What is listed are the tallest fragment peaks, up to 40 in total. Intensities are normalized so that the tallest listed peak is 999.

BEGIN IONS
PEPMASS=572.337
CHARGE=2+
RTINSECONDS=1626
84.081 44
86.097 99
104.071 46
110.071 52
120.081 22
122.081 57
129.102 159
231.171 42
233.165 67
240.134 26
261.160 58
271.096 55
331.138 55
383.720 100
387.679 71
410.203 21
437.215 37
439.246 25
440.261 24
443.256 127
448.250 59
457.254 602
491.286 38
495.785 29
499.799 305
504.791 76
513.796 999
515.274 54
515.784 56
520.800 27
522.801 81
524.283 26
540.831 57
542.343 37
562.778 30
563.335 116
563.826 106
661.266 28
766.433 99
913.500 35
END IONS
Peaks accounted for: 231.171 (y2 +IV), 542.343 (b4), 766.433 (b6 +SH), 383.720 (b6++), 913.500 (b7 +F), 457.254 (b7++), 513.796 (b8++ +I), 448.250 (b7-H2O++), 504.791 (b8-H2O++), 563.335 (precursor-H2O++), 563.826 (precursor-NH3++), 233.165 (internal FI-CO), 261.160 (internal FI), 84.081 (imm K-NH3), 86.097 (imm L/I), 110.071 (imm H), 120.081 (imm F)
Top hit: REKKSHFIV (prob. 0.99)
Mods: none | Formula: C52H86N16O13 | Intensity explained: 65% | Backbone bonds with an ion: 4 of 8 | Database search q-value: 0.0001 | Protein's organism: Homo sapiens | Observed mass: 1142.659 Da

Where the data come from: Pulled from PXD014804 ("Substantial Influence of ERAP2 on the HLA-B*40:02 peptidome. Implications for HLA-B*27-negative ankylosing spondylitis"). The specimen is from Homo sapiens. Sample conditions: strain: HMy2.C1R transfected with HLA-B*40:02; material: B lymphoblastoid cells; extract: HLA class I-bound peptides (W6/32 immunoaffinity, acid elution). These peptides were analyzed without prior protease digestion. Spectra were acquired by HCD fragmentation; the instrument was Q Exactive.